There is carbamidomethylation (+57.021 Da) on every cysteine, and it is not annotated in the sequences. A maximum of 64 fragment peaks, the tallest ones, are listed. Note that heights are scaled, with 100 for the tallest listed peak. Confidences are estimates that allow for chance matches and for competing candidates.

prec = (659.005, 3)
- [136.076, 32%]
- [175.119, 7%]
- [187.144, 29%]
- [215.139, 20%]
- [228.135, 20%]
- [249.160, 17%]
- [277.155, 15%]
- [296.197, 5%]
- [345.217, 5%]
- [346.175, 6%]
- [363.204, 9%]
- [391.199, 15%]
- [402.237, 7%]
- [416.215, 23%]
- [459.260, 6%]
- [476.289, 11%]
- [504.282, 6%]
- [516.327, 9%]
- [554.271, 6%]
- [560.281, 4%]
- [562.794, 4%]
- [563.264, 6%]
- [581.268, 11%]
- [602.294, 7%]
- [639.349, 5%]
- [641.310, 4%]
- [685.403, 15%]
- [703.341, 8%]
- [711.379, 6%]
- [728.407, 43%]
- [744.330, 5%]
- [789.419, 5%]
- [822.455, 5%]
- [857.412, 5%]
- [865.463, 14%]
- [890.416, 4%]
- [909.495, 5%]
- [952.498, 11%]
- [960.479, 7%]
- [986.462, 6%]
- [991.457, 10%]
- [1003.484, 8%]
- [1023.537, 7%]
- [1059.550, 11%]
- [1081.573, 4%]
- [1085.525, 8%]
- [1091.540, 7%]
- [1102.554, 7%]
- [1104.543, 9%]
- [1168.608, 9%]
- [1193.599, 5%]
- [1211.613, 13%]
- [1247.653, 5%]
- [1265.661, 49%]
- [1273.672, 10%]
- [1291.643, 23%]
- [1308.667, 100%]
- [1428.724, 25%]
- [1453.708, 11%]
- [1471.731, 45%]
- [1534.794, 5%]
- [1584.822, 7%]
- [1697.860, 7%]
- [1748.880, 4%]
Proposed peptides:
#1 GGIYLYPSTASHPDGK[+43.0058]LR | very likely
Mods: carbamylation on K16 | Chemical formula: C88H135N25O27 | Calculated mass: 1973.9959 Da | Explained intensity: 54% | Cleavages seen: 12 of 17 | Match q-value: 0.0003 | Neutral mass: 1973.993 Da | Residues the ladder does not order: G1-I3, P13-D14, G15-L17
Annotated peaks:
- [136.076, 32%] = immonium Y
- [175.119, 7%] = y1
- [187.144, 29%] = ?
- [215.139, 20%] = ?
- [228.135, 20%] = b3
- [249.160, 17%] = internal IY-CO
- [277.155, 15%] = internal IY
- [296.197, 5%] = ?
- [345.217, 5%] = ?
- [346.175, 6%] = ?
- [363.204, 9%] = a4
- [391.199, 15%] = b4
- [402.237, 7%] = ?
- [416.215, 23%] = ?
- [459.260, 6%] = ?
- [476.289, 11%] = a5
- [504.282, 6%] = b5
- [516.327, 9%] = y4
- [554.271, 6%] = ?
- [560.281, 4%] = ?
- [562.794, 4%] = y10(2+)
- [563.264, 6%] = ?
- [581.268, 11%] = internal PSTASH
- [602.294, 7%] = ?
- [639.349, 5%] = ?
- [641.310, 4%] = ?
- [685.403, 15%] = ?
- [703.341, 8%] = ?
- [711.379, 6%] = y6-NH3
- [728.407, 43%] = y6
- [744.330, 5%] = ?
- [789.419, 5%] = ?
- [822.455, 5%] = ?
- [857.412, 5%] = ?
- [865.463, 14%] = y7
- [890.416, 4%] = ?
- [909.495, 5%] = ?
- [952.498, 11%] = y8
- [960.479, 7%] = ?
- [986.462, 6%] = ?
- [991.457, 10%] = ?
- [1003.484, 8%] = ?
- [1023.537, 7%] = y9
- [1059.550, 11%] = ?
- [1081.573, 4%] = ?
- [1085.525, 8%] = ?
- [1091.540, 7%] = ?
- [1102.554, 7%] = ?
- [1104.543, 9%] = ?
- [1168.608, 9%] = ?
- [1193.599, 5%] = y11-H2O
- [1211.613, 13%] = y11
- [1247.653, 5%] = ?
- [1265.661, 49%] = ?
- [1273.672, 10%] = ?
- [1291.643, 23%] = y12-NH3
- [1308.667, 100%] = y12
- [1428.724, 25%] = ?
- [1453.708, 11%] = y13-H2O
- [1471.731, 45%] = y13
- [1534.794, 5%] = ?
- [1584.822, 7%] = y14
- [1697.860, 7%] = ?
- [1748.880, 4%] = ?

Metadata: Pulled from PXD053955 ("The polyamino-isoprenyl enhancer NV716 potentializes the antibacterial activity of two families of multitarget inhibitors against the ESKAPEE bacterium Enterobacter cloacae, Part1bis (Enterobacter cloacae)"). Species sampled: Enterobacter cloacae. Sample details: strain: ATCC 23355; material: cell lysate; extract: streptavidin enrichment of click-labelled proteins. Cleavage enzyme: trypsin. The spectra were recorded on Q Exactive Plus. Processing: isotope clusters collapsed and converted to charge 1; other peaks left as measured.